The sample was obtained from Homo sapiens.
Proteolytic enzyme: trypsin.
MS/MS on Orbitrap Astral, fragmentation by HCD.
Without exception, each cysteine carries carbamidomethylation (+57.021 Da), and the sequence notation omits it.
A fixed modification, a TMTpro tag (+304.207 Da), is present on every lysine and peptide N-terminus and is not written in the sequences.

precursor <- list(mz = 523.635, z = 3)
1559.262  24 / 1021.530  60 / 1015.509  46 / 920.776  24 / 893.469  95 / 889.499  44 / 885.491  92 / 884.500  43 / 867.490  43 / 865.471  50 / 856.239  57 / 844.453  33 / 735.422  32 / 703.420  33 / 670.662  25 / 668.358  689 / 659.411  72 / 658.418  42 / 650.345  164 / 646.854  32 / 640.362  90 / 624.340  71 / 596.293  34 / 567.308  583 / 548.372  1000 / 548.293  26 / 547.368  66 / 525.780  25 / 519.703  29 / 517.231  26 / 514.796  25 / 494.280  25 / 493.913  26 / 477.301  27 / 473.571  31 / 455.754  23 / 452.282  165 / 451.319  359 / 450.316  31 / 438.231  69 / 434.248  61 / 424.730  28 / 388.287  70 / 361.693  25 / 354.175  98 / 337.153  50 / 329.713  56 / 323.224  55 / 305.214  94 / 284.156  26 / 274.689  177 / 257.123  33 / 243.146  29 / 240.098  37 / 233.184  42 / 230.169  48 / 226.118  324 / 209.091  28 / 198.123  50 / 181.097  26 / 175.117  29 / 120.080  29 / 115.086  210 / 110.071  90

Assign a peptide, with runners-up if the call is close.
FN(+0.98)TPQQPK (prob. 0.99)

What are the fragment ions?
120.080 is immonium F | 198.123 is int PQ-CO | 226.118 is int PQ | 257.123 is int QQ | 274.689 is y2++ | 305.214 is tag ion | 354.175 is int PQQ | 451.319 is y1+ | 452.282 is b1+ | 548.372 is y2+ | 567.308 is b2+ | 640.362 is a3+ | 650.345 is b3-H2O+ | 658.418 is y3-H2O+ | 668.358 is b3+ | 865.471 is a5+ | 893.469 is b5+ | 1021.530 is b6+

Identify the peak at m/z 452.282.
The annotation at m/z 452.282 is b1+, which stands for the first residue (F), charge 1+.

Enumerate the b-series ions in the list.
b1, b2, b3, b5 and b6.